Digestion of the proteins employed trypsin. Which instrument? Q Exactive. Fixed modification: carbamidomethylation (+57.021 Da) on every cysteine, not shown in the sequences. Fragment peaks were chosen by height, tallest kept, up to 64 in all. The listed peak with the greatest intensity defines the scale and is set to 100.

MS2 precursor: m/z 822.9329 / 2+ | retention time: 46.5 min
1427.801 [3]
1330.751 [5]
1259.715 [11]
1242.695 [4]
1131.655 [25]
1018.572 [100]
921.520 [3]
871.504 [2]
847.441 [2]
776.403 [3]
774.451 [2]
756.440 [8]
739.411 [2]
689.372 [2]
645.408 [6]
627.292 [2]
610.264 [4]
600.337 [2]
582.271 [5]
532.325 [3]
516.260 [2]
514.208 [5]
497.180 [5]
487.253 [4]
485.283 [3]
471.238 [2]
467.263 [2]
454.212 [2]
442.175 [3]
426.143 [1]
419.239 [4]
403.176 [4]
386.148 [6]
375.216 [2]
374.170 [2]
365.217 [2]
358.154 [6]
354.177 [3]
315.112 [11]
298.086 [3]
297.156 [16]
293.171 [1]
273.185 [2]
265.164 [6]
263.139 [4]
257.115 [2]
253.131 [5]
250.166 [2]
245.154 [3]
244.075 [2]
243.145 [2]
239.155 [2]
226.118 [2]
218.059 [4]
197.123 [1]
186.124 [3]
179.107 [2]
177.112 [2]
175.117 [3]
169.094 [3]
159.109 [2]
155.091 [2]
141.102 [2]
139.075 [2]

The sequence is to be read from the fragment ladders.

A precursor at m/z 822.9329 with charge 2+ means a neutral mass of 1643.851 Da.

The y ions, taken from the C-terminus, build up from water plus a proton (19.018):
y2 263.139: +244.121 = tentatively F + P, or L/I + M, order unknown
y3 419.239: +156.100 = R
y4 532.325: +113.086 = L/I
y5 645.408: +113.083 = L/I
y6 774.451: +129.043 = E
y7 921.520: +147.069 = F
y8 1018.572: +97.052 = P
y9 1131.655: +113.083 = L/I
y10 1259.715: +128.060 = Q
y11 1330.751: +71.036 = A
y12 1427.801: +97.050 = P
Delta mass, final y ion to intact peptide (MH+): 217.06 = tentatively C(+57.02) + G, order unknown

The b ladder begins at 1.007 (a proton) and is read from the N-terminus:
b2 218.059: +217.052 = tentatively C(+57.02) + G, order unknown
b3 315.112: +97.053 = P
b4 386.148: +71.036 = A
b5 514.208: +128.060 = Q
b6 627.292: +113.084 = L/I

What the steps support is <217.052>PAQLPFELLR<244.121>; they leave the rest open. L stands for leucine or isoleucine, which have the same mass.

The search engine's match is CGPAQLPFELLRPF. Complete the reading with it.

Gap 217.052 -> C(+57.02)G (217.052)
Gap 244.121 -> PF (244.121)
Total: 1643.849 Da calculated, 1643.851 Da from the precursor.

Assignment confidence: confident, 99%
Peak assignments: 218.059 b2, 226.118 internal GPA, 263.139 y2, 297.156 internal PAQ, 315.112 b3, 354.177 internal GPAQ, 358.154 a4, 374.170 internal PFE, 386.148 b4, 419.239 y3, 487.253 internal LPFE, 497.180 b5-NH3, 514.208 b5, 532.325 y4, 600.337 internal PFELL, 610.264 b6-NH3, 627.292 b6, 645.408 y5, 756.440 y6-H2O, 774.451 y6, 921.520 y7, 1018.572 y8, 1131.655 y9, 1242.695 y10-NH3, 1259.715 y10, 1330.751 y11, 1427.801 y12